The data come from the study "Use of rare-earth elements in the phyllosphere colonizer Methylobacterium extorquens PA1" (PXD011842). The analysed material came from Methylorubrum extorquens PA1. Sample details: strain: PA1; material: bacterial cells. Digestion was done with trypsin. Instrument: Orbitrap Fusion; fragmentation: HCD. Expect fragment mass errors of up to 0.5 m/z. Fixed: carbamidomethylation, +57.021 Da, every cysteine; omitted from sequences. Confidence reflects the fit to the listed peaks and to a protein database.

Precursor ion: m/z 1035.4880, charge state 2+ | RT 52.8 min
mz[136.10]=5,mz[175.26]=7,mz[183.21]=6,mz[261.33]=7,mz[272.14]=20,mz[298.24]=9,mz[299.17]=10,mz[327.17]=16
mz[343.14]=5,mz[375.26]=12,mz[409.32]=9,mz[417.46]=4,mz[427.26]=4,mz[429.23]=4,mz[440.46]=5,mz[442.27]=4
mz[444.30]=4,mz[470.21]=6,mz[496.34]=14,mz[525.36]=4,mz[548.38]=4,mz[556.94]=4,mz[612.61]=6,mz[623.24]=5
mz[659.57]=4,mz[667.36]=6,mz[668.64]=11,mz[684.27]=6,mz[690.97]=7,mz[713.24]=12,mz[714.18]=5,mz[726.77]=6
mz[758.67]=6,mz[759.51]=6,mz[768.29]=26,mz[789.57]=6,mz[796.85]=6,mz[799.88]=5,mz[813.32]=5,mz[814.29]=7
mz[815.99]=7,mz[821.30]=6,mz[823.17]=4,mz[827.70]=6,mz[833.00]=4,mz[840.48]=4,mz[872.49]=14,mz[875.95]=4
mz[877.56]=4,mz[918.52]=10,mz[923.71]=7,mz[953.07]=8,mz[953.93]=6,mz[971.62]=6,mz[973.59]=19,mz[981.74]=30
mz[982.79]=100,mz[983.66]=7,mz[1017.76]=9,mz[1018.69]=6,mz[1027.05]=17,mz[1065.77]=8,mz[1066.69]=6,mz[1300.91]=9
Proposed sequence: YYINDTGTGNTFNLSHPR, very high
Monoisotopic mass: 2068.9603 Da | Share of listed intensity explained: 19% | Cleavages seen: 8 of 17 | Organism: Methylorubrum extorquens | Observed mass: 2068.961 Da
Peak identities: y1 at 175.26, y2 at 272.14, a2 at 299.17, b2 at 327.17, y3 at 409.32, b3 at 440.46, y4 at 496.34, y15++ at 815.99, y16++ at 872.49, y8 at 971.62, y12 at 1300.91